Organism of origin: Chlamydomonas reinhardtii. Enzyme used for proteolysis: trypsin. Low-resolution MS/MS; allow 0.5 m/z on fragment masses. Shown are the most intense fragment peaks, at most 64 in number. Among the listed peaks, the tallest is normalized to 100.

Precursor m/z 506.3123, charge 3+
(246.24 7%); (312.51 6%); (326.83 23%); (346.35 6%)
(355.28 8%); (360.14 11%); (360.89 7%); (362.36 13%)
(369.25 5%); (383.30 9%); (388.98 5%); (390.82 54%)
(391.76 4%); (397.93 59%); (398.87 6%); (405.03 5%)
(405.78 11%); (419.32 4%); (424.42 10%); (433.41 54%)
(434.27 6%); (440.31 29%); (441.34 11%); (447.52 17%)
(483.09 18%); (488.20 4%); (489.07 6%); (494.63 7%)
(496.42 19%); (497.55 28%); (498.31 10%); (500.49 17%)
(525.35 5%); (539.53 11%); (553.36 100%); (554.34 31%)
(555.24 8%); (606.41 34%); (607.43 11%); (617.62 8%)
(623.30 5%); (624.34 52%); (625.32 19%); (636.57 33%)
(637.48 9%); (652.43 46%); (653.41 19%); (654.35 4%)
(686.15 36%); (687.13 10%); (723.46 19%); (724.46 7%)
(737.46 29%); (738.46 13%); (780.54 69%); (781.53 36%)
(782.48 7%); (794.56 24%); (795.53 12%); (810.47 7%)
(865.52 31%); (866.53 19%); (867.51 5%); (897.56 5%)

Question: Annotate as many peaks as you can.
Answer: y2+ at 246.24, y6++ at 326.83, y11+++ or b7-H2O++ at 360.14, y7++ at 362.36, b7++ at 369.25, y3+ at 383.30, y8++ at 390.82, b8++ or y12+++ at 397.93, b9-H2O++ at 424.42, b9++ at 433.41, b4+ at 440.31, b4+ 13C at 441.34, y9++ at 447.52, b10++ at 483.09, y4+ at 496.42, precursor-H2O+++ at 500.49, y11++ at 539.53, y5+ at 553.36, y5+ 13C at 554.34, b6-H2O+ at 606.41, b6-H2O+ 13C at 607.43, b6+ at 624.34, b6+ 13C at 625.32, b13++ at 636.57, y6+ at 652.43, y6+ 13C at 653.41, b14++ at 686.15, y7+ at 723.46, y7+ 13C at 724.46, b7+ at 737.46, b7+ 13C at 738.46, y8+ at 780.54, y8+ 13C at 781.53, b8+ at 794.56, b8+ 13C at 795.53, b9+ at 865.52, b9+ 13C at 866.53

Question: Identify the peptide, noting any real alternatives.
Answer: RGLLPSIGAVGLHVK, 99%

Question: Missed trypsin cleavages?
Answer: Count: 1. Location: after R1.

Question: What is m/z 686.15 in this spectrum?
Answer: That peak, m/z 686.15, is b14++: the first 14 residues (RGLLPSIGAVGLHV), charge 2+.